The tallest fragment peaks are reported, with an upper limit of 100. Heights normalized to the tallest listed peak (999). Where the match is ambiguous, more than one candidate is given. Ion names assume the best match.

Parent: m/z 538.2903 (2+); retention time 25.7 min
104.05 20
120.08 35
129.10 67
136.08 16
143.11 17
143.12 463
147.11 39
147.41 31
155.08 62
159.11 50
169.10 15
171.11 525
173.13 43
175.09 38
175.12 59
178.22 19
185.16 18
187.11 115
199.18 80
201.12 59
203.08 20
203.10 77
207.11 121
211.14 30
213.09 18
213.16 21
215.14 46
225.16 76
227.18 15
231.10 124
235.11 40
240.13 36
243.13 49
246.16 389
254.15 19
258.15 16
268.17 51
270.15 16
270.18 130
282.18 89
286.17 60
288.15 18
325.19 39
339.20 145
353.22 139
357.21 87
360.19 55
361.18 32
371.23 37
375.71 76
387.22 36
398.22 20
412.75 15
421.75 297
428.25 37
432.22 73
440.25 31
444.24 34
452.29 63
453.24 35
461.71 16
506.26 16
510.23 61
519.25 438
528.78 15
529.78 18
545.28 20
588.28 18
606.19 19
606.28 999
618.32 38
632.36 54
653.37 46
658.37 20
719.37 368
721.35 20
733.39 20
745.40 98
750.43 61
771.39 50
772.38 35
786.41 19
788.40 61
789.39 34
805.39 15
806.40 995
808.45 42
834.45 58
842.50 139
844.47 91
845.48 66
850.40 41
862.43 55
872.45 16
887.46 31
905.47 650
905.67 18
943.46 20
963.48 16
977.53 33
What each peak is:
143.12 a2
159.11 internal-VS-CO
169.10 internal-VS-H2O
171.11 b2
173.13 internal-SL-CO
175.12 y1
187.11 internal-VS
201.12 internal-SL
246.16 y2
268.17 internal-VVS-H2O
270.15 internal-SLS-H2O
270.18 b3
286.17 internal-VVS
288.15 internal-SLS
339.20 b4-H2O
357.21 b4
360.19 y7 2+
361.18 y3
387.22 internal-VSLS
432.22 y4
444.24 y9-H2O 2+
452.29 b5-H2O
453.24 y9 2+
519.25 y5
588.28 y6-H2O
606.28 y6
719.37 y7
788.40 y8-H2O
789.39 y8-H2O isotope
806.40 y8
887.46 y9-H2O
905.47 y9
Peptide matches:
  AVVSLSSADAR (confidence 99%)
Modified residues: none
Precursor mass error: -0.8 ppm
Matched intensity: 66%

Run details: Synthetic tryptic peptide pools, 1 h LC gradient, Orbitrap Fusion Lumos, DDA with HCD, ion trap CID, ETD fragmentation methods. The sample: run type: standard; material: synthetic tryptic peptide pool. The fragments were produced by HCD. The peptides are synthetic standards.